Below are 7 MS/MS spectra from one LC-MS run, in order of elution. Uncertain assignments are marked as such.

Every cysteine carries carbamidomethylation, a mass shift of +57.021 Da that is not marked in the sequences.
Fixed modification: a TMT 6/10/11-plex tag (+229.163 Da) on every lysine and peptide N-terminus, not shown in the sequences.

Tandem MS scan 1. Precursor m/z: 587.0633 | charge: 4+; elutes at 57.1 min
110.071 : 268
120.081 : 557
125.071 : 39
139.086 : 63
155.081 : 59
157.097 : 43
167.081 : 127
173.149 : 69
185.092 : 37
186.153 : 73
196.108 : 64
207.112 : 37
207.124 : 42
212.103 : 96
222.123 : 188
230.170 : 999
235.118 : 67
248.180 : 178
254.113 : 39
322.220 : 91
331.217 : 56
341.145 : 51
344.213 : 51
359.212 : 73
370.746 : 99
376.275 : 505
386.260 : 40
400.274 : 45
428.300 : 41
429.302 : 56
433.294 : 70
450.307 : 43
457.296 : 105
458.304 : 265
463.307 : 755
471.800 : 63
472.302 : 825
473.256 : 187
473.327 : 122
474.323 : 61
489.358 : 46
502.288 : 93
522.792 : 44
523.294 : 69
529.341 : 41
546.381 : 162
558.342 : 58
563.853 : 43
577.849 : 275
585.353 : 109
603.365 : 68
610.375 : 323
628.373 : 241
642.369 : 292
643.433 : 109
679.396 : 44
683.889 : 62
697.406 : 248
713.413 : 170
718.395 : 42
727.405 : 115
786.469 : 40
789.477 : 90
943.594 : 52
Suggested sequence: ENIKPNET[Phospho]SPSFSK
Probability correct: 55%
Alternatives: ENIKPNETS[Phospho]PSFSK (40%)
Measured neutral mass: 2344.224 Da
Interpreted peaks, taking the likeliest candidate: 376.28 [y1] | 463.31 [y2] | 610.38 [y3] | 697.41 [y4] | 359.21 [b1] | 473.26 [b2] | 943.59 [b4] | 472.30 [b4²⁺] | 577.85 [b6²⁺] | 642.37 [b7²⁺] | 679.40 [y4-H2O] | 683.89 [b8-H3PO4²⁺] | 727.41 [b9-H3PO4²⁺] | 331.22 [a1] | 558.34 [a3] | 157.10 [int SP-CO] | 167.08 [int SP-H2O] | 185.09 [int SP] | 212.10 [int PN] | 341.15 [int PNE] | 120.08 [F immonium] | 230.17 [whole tag]

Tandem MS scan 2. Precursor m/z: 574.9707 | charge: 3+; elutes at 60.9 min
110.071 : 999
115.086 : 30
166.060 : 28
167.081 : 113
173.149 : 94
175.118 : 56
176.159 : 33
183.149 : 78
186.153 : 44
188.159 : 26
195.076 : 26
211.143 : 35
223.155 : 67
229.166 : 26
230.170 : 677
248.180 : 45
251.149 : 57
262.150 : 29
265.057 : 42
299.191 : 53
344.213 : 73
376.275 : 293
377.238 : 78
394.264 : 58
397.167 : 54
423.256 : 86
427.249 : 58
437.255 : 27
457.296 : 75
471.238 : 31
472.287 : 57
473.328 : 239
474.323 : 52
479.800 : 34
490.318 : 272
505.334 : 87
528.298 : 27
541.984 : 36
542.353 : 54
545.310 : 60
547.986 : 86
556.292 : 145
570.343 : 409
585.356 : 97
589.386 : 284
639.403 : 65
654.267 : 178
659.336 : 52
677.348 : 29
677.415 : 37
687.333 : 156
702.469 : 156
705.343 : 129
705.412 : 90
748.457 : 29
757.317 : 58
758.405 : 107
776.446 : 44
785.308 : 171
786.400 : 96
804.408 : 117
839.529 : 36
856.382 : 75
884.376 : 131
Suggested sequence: S[Phospho]QEMVHLVNK
Probability correct: 99%
Calculated monoisotopic mass: 1721.8941 Da
Matched intensity: 56%
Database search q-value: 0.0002
Measured neutral mass: 1721.890 Da
Interpreted peaks: 376.28 [y1] | 490.32 [y2] | 589.39 [y3] | 702.47 [y4] | 839.53 [y5] | 397.17 [b1] | 654.27 [b3] | 785.31 [b4] | 884.38 [b5] | 427.25 [b2-H3PO4] | 556.29 [b3-H3PO4] | 687.33 [b4-H3PO4] | 786.40 [b5-H3PO4] | 757.32 [a4] | 856.38 [a5] | 223.16 [int HL-CO] | 251.15 [int HL] | 110.07 [H immonium] | 230.17 [whole tag]

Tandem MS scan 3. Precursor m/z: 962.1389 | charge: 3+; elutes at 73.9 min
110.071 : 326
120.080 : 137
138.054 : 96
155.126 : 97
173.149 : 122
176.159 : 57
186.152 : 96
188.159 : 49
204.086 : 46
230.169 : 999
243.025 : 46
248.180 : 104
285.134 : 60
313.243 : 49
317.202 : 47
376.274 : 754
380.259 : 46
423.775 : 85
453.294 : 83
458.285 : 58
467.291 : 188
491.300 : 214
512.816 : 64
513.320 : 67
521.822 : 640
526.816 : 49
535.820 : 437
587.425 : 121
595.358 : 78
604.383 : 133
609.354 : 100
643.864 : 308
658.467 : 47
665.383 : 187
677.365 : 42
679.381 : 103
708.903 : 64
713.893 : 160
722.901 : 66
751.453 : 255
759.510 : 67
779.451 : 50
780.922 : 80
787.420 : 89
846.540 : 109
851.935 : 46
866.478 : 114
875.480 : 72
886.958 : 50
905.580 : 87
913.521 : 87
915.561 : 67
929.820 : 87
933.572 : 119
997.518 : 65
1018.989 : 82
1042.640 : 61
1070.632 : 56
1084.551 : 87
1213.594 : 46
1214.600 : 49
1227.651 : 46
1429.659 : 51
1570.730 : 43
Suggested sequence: KATSSHFS[Phospho]ASEESMDFLDK
Probability correct: 99%
Calculated monoisotopic mass: 2883.3970 Da
Matched intensity: 67%
Measured neutral mass: 2883.395 Da
Interpreted peaks: 376.27 [y1] | 491.30 [y2] | 604.38 [y3] | 751.45 [y4] | 866.48 [y5] | 997.52 [y6] | 1084.55 [y7] | 1213.59 [y8] | 1429.66 [y10] | 587.43 [b1] | 658.47 [b2] | 759.51 [b3] | 380.26 [b3²⁺] | 846.54 [b4] | 423.78 [b4²⁺] | 933.57 [b5] | 467.29 [b5²⁺] | 1070.63 [b6] | 535.82 [b6²⁺] | 609.35 [b7²⁺] | 915.56 [b5-H2O] | 458.29 [b5-H2O²⁺] | 526.82 [b6-H2O²⁺] | 643.86 [b8-H3PO4²⁺] | 679.38 [b9-H3PO4²⁺] | 722.90 [b10-H3PO4²⁺] | 787.42 [b11-H3PO4²⁺] | 851.94 [b12-H3PO4²⁺] | 905.58 [a5] | 1042.64 [a6] | 285.13 [int HF] | 110.07 [H immonium] | 120.08 [F immonium] | 230.17 [whole tag] | 1214.60 [y8+i]

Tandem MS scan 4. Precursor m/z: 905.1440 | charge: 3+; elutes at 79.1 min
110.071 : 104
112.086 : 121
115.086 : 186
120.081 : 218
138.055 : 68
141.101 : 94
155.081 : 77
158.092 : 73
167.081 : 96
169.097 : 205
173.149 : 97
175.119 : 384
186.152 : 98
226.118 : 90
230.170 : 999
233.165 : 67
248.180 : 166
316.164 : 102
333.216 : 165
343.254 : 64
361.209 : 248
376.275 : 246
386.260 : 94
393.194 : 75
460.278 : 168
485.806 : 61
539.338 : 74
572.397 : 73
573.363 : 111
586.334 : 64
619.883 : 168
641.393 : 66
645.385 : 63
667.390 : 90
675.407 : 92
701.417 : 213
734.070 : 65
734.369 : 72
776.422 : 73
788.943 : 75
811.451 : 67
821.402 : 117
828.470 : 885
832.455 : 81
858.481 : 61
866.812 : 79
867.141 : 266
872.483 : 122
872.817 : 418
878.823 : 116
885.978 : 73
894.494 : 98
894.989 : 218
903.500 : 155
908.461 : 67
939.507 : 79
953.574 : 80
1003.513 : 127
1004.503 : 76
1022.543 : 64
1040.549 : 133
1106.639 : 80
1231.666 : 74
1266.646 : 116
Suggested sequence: MVIQLRPGRS[Phospho]PEPDGPAPAFLR
Probability correct: 90%
Calculated monoisotopic mass: 2712.4138 Da
Matched intensity: 50%
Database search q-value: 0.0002
Measured neutral mass: 2712.410 Da
Interpreted peaks: 175.12 [y1] | 828.47 [y8] | 1040.55 [y10] | 1266.65 [y12] | 361.21 [b1] | 460.28 [b2] | 573.36 [b3] | 701.42 [b4] | 485.81 [b6²⁺] | 158.09 [y1-NH3] | 586.33 [y5-NH3] | 811.45 [y8-NH3] | 1022.54 [y10-H2O] | 953.57 [b6-NH3] | 675.41 [b10-H3PO4²⁺] | 894.49 [b14-H3PO4²⁺] | 333.22 [a1] | 872.48 [prec-H3PO4³⁺] | 226.12 [int GPA] | 316.16 [int PAF] | 112.09 [R-NH3 immonium] | 120.08 [F immonium] | 230.17 [whole tag]

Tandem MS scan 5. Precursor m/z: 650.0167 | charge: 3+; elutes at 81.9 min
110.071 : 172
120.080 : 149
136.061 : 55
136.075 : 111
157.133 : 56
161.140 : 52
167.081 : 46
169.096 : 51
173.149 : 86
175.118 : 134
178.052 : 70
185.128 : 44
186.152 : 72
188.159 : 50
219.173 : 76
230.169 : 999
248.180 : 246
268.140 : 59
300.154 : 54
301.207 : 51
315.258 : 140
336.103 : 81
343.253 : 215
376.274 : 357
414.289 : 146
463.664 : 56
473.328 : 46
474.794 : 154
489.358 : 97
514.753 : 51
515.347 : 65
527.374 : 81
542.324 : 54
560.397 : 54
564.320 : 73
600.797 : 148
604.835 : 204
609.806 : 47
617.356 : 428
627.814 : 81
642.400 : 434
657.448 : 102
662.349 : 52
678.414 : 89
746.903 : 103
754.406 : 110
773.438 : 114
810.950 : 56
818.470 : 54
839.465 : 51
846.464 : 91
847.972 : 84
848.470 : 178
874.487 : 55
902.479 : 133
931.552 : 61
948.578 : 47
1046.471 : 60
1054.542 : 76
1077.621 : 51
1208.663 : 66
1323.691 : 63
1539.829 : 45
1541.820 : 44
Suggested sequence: LALDMEIS[Phospho]AYRK
Probability correct: 99%
Calculated monoisotopic mass: 1947.0306 Da
Matched intensity: 57%
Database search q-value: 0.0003
Measured neutral mass: 1947.028 Da
Interpreted peaks: 376.27 [y1] | 343.25 [b1] | 414.29 [b2] | 527.37 [b3] | 642.40 [b4] | 773.44 [b5] | 902.48 [b6] | 515.35 [y2-NH3] | 678.41 [y3-NH3] | 948.58 [y6-H3PO4] | 474.79 [y6-H3PO4²⁺] | 1077.62 [y7-H3PO4] | 1208.66 [y8-H3PO4] | 604.84 [y8-H3PO4²⁺] | 1323.69 [y9-H3PO4] | 662.35 [y9-H3PO4²⁺] | 754.41 [y11-H3PO4²⁺] | 315.26 [a1] | 874.49 [a6] | 617.36 [prec-H3PO4³⁺] | 157.13 [int AL-CO] | 185.13 [int AL] | 300.15 [int ALD] | 136.08 [Y immonium] | 230.17 [whole tag]

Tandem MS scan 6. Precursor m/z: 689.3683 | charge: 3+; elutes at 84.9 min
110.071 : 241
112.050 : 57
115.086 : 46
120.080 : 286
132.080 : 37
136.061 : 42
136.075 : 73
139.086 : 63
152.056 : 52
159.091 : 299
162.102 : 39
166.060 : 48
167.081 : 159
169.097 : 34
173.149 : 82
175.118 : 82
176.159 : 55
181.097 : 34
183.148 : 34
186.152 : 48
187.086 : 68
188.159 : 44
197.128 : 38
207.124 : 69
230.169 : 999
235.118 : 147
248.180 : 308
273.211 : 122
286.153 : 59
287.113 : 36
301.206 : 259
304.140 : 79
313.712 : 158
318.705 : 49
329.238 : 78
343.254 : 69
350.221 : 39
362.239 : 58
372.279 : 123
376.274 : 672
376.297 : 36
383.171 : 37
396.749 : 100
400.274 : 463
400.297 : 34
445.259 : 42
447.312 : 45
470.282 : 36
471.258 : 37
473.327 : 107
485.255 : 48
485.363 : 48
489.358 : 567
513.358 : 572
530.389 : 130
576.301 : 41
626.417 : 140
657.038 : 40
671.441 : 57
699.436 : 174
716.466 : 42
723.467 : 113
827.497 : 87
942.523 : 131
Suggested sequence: AVLWQDSFS[Phospho]PHLK
Probability correct: 99%
Calculated monoisotopic mass: 2065.0804 Da
Matched intensity: 70%
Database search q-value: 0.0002
Measured neutral mass: 2065.083 Da
Interpreted peaks: 376.27 [y1] | 489.36 [y2] | 626.42 [y3] | 313.71 [y3²⁺] | 723.47 [y4] | 362.24 [y4²⁺] | 301.21 [b1] | 400.27 [b2] | 513.36 [b3] | 699.44 [b4] | 827.50 [b5] | 942.52 [b6] | 396.75 [y5-H3PO4²⁺] | 470.28 [y6-H3PO4²⁺] | 273.21 [a1] | 372.28 [a2] | 485.36 [a3] | 671.44 [a4] | 207.12 [int PH-CO] | 235.12 [int PH] | 110.07 [H immonium] | 120.08 [F immonium] | 159.09 [W immonium] | 230.17 [whole tag]

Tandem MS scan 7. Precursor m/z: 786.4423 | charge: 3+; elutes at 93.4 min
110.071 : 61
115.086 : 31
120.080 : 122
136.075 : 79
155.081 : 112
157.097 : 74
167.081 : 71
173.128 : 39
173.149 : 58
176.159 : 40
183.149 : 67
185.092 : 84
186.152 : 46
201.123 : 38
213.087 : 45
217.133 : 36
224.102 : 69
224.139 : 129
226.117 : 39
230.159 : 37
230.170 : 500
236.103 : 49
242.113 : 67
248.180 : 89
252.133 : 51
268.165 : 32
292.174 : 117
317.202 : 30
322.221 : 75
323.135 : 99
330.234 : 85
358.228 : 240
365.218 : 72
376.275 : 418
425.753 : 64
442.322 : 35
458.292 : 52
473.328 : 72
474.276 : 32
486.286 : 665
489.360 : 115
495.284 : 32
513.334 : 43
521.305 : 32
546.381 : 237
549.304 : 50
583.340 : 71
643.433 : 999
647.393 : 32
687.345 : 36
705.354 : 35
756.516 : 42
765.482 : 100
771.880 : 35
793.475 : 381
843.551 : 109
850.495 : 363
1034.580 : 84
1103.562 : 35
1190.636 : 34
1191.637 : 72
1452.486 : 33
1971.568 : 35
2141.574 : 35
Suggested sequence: QQPPLGPSSS[Phospho]LLSLPGLK
Probability correct: 45%
Alternatives: QQPPLGPSS[Phospho]SLLSLPGLK (40%)
Measured neutral mass: 2356.305 Da
Interpreted peaks, taking the likeliest candidate: 376.28 [y1] | 489.36 [y2] | 546.38 [y3] | 643.43 [y4] | 322.22 [y4²⁺] | 756.52 [y5] | 843.55 [y6] | 358.23 [b1] | 486.29 [b2] | 583.34 [b3] | 793.48 [b5] | 850.50 [b6] | 1034.58 [b8] | 1190.64 [b10-H3PO4] | 330.23 [a1] | 458.29 [a2] | 765.48 [a5] | 155.08 [int GP] | 157.10 [int PS-CO] | 167.08 [int PS-H2O] | 173.13 [int LS-CO] | 185.09 [int PS] | 201.12 [int LS] | 224.10 [int GPS-H2O] | 226.12 [int QP] | 242.11 [int GPS] | 268.17 [int PLG] | 365.22 [int PPLG] | 549.30 [int PPLGPS] | 230.17 [whole tag]

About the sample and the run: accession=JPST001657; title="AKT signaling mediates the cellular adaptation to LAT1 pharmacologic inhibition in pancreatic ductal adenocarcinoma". The biological source of the sample is Homo sapiens. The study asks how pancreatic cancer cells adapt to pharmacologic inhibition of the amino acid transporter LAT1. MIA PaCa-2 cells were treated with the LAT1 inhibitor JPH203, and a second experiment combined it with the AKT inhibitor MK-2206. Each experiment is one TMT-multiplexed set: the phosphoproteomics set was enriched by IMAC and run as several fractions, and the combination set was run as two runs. The digestion used trypsin. For these measurements the instrument was Q Exactive.